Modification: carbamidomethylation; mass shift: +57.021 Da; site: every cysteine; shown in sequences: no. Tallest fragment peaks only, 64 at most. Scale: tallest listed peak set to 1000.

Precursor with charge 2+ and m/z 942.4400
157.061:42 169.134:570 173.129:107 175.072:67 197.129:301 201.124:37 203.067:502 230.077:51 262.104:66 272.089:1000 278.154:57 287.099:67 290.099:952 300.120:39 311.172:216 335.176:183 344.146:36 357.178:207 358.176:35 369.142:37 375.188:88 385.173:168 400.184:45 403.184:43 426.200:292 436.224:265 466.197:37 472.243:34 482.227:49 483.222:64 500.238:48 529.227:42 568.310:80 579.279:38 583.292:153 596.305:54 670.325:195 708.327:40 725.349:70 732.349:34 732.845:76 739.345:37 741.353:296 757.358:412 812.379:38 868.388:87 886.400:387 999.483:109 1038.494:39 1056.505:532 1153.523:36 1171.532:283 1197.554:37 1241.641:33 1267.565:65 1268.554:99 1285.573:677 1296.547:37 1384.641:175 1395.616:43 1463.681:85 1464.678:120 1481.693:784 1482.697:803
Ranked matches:
  SDSLPVNDGLESSFTGMK: 99%
Chemical formula: C79H126N20O31S
Precursor mass error: +1.9 ppm
Explained intensity: 92%
Precursor neutral mass: 1882.865 Da
Ion assignments: y2 278.154; y3 335.176; y4 436.224; y5 583.292; y6 670.325; y7 757.358; y8 886.400; y9 999.483; y10 1056.505; y11 1171.532; y12 1285.573; y13 1384.641; y14 1481.693; y14^2 741.353; b2 203.067; b3 290.099; b4 403.184; b5 500.238; y7-18 739.345; y8-18 868.388; y10-18 1038.494; y11-18 1153.523; y12-18 1267.565; y12-17 1268.554; y14-18 1463.681; y14-17 1464.678; y14-18^2 732.349; y14-17^2 732.845; b3-18 272.089; b4-18 385.173; b5-18 482.227; a2 175.072; a3 262.104; a4 375.188; a5 472.243; int PV-28 169.134; int SL-28 173.129; int PV 197.129; int SL 201.124; int ND 230.077; int NDG 287.099; int PVN 311.172; int NDGL 400.184; int PVND 426.200; int PVNDG 483.222; int PVNDGL 596.305; y14 isotope 1482.697

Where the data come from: In terms of species, the sample is from Arabidopsis thaliana. Sample details: material: whole seedlings; time: 11 days old. The peptides come from proteins digested with trypsin. These are HCD spectra acquired on Orbitrap Fusion Lumos.